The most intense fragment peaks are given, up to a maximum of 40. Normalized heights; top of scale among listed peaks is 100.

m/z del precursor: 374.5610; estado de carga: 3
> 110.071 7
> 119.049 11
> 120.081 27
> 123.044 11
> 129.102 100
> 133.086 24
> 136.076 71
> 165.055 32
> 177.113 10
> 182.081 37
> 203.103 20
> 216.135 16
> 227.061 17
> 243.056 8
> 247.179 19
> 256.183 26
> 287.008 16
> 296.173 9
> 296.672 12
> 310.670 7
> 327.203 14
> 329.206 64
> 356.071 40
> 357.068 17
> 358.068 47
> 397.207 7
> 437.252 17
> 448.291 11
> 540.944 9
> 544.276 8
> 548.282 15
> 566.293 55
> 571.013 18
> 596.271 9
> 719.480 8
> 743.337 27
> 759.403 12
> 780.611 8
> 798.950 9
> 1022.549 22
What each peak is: 182.081 is y1; 437.252 is y3; 566.293 is y4; 129.102 is b2(2+); 548.282 is y4-H2O; 136.076 is Y immonium
Candidate: KKLSVERVY 99%
Mods: none
Calculated mass: 1120.6604 Da
Precursor error: +0.6 ppm
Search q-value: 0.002
Source protein: DNA topoisomerase 2-beta (TOP2B, Q02880)
Location: 47-55
Residues the ladder does not order: L3-V5, R7-V8

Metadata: Species of origin: Homo sapiens. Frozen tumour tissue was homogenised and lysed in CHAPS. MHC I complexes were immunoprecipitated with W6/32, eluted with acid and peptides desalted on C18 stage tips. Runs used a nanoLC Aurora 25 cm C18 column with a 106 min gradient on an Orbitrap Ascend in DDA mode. The sample: material: primary tumor tissue (colon); clinical group: colorectal adenocarcinoma; extract: HLA class I peptides (W6/32 immunoprecipitation). These peptides were analyzed without prior protease digestion. Spectra were acquired on Orbitrap Ascend.